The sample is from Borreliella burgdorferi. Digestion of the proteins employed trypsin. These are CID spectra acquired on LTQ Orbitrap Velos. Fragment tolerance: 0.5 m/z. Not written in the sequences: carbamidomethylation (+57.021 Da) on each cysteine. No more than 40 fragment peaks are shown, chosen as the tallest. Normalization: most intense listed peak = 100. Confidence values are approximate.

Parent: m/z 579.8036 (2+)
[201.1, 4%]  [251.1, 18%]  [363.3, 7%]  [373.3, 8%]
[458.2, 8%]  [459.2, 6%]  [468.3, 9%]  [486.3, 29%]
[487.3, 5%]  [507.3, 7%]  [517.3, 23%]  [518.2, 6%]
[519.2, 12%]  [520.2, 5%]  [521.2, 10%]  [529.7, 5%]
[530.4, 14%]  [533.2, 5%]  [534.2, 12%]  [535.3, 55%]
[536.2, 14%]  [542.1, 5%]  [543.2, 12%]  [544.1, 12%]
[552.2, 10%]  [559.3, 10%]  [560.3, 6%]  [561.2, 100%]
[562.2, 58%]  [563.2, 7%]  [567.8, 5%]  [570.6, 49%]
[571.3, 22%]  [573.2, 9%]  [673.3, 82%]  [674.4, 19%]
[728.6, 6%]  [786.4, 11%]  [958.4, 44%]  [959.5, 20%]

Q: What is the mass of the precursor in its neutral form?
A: Multiplying (m/z − 1.00728) by 2 gives a neutral mass of 1157.593 Da.

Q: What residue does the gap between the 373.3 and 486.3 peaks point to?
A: It works out to 113.0, which fits leucine or isoleucine (L/I) (residue mass 113.1).

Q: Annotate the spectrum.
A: 363.3 y3, 673.3 y6, 786.4 y7, 958.4 y9, 530.4 y10++, 201.1 b2, 373.3 b4, 486.3 b5, 559.3 y5-NH3, 521.2 y10-H2O++, 468.3 b5-H2O, 458.2 a5, 570.6 precursor-H2O++, 487.3 b5 13C, 674.4 y6 13C, 959.5 y9 13C

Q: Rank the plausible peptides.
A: VTGDIPNVSEK
ID confidence: 0.99

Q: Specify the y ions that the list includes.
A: y3, y6, y7, y9 and y10.

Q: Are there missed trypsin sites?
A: The peptide contains none.